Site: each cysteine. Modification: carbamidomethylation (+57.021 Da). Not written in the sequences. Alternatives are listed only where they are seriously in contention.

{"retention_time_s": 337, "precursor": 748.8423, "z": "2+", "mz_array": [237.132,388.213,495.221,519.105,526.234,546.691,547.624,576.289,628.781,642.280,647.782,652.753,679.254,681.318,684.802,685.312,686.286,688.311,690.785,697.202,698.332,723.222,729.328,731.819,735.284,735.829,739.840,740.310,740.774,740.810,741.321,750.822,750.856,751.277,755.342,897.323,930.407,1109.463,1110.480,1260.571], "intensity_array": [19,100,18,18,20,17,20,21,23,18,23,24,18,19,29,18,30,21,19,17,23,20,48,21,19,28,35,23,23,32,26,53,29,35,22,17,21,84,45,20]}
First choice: not identified
Measured neutral mass: 1495.670 Da

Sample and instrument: Sample details: organism: Macaca fascicularis; material: sperm. Enzyme used for proteolysis: trypsin. The instrument in this experiment was timsTOF Pro.